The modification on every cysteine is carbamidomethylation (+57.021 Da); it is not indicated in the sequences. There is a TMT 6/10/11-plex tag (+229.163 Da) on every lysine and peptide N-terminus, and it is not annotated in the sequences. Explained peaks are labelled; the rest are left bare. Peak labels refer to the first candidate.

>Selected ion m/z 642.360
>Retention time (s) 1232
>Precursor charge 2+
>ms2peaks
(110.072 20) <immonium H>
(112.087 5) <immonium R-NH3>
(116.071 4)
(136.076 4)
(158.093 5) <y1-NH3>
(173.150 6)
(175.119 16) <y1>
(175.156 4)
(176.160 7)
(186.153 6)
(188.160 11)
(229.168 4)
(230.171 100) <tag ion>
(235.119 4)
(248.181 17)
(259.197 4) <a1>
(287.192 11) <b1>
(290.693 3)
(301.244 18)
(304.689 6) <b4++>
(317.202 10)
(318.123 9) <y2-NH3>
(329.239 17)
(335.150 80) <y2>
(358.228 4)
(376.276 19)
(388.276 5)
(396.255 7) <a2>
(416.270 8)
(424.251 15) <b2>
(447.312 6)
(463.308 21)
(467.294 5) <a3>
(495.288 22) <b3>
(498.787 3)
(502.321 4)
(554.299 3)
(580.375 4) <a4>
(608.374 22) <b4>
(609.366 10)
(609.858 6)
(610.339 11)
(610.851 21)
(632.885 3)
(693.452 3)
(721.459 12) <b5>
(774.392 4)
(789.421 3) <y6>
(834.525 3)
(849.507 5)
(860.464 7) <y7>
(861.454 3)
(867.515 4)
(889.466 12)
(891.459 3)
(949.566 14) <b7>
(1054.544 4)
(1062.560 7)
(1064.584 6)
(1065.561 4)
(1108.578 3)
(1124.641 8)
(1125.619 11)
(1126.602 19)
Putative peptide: GHALLIDCR (99%)
Modifications: only the fixed ones
Intensity explained: 52%
Bond coverage: 7 of 8
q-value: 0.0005
Source protein: Galactokinase (GALK1, P51570)
Neutral mass: 1282.705 Da
Stretches of unproven order: I6-D7

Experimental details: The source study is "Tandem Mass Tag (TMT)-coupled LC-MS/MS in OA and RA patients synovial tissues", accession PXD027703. Material from Homo sapiens was analysed. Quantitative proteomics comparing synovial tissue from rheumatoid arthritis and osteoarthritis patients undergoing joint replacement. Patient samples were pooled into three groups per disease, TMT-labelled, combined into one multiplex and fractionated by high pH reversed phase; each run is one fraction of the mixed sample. Digestion protease: trypsin. Spectra were acquired by HCD fragmentation; the instrument was Q Exactive.